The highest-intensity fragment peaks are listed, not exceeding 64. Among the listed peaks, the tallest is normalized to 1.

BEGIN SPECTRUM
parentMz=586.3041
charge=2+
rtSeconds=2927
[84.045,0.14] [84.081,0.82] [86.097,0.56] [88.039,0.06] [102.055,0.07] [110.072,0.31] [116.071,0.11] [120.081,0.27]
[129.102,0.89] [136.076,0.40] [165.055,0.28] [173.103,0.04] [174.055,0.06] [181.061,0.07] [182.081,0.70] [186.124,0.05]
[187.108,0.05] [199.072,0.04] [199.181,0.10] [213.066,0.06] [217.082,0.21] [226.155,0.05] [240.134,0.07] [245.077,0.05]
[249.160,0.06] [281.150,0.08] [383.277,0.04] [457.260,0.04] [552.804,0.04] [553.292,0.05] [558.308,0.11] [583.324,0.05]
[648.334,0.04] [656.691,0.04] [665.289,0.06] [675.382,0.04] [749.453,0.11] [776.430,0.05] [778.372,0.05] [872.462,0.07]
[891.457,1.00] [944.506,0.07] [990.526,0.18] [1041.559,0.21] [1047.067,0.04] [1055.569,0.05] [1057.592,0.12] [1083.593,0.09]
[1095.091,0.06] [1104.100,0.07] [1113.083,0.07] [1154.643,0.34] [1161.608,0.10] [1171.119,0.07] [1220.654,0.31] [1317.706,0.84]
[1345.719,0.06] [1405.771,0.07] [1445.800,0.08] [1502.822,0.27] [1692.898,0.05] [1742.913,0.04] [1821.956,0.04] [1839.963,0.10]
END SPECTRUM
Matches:
  IIREYTDVY	almost certain, 99%
Chemical formula: C54H82N12O17
Calculated mass: 1170.5921 Da
Error: +1.3 ppm
Backbone bonds with an ion: 5 of 8
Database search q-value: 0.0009
Protein's organism: Homo sapiens
Observed mass: 1170.594 Da
Order taken from the database: I1-R3, E4-Y5
Ions assigned:
  84.045 immonium E-H2O
  86.097 immonium L/I
  88.039 immonium D
  102.055 immonium E
  136.076 immonium Y
  182.081 y1
  199.181 a2
  281.150 y2
  383.277 b3
  675.382 b5
  776.430 b6
  891.457 b7
  990.526 b8

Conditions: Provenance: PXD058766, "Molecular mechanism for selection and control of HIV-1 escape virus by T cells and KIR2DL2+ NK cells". Species in the dataset: Homo sapiens and Human immunodeficiency virus 1. The sample: strain: CD4.221-C*12:02; material: B lymphoblastoid cells; treatment: HIV-1 NL4-3 PolV472A infection; genotype: virus Pol V472A mutant; time: 3 days post infection; extract: HLA class I peptides (W6/32 immunoprecipitation); fraction: even fraction pool. No protease was added before measurement. Run on Q Exactive HF.